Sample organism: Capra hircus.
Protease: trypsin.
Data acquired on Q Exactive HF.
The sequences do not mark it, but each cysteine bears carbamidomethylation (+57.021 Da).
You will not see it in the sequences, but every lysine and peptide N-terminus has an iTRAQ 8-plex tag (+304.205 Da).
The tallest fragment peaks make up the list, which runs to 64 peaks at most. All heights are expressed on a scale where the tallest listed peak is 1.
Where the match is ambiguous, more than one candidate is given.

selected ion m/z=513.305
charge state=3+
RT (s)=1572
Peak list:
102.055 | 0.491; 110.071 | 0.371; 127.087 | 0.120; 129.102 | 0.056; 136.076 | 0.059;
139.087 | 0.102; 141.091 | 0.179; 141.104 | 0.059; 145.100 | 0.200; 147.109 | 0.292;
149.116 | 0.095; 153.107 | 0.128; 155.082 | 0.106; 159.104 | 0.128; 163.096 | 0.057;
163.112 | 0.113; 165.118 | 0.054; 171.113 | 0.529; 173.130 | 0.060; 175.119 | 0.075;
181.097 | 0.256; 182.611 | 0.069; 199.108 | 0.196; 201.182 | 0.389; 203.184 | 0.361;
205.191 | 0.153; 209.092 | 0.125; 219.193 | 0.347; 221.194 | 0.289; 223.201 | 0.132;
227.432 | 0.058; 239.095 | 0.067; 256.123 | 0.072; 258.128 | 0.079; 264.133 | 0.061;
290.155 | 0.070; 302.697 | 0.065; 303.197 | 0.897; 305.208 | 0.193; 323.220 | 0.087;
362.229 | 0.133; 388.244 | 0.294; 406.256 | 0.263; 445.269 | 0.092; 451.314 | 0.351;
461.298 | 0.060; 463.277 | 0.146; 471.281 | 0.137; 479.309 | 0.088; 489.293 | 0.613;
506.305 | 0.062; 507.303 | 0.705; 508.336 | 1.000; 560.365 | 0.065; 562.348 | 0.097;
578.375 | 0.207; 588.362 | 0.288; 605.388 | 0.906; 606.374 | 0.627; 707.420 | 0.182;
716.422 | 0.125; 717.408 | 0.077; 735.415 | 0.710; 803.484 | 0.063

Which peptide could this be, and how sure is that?
TTVEPTPGK [0.99]

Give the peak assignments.
102.055 (imm(E)) | 127.087 (int. PG-CO) | 155.082 (int. PG) | 171.113 (int. PT-CO) | 181.097 (int. PT-H2O) | 199.108 (int. PT) | 303.197 (y3++) | 305.208 (whole tag) | 406.256 (b1) | 451.314 (y1) | 479.309 (a2) | 489.293 (b2-H2O) | 507.303 (b2) | 508.336 (y2) | 578.375 (a3) | 588.362 (b3-H2O) | 605.388 (y3) | 606.374 (b3) | 707.420 (a4) | 717.408 (b4-H2O) | 735.415 (b4) | 803.484 (y5)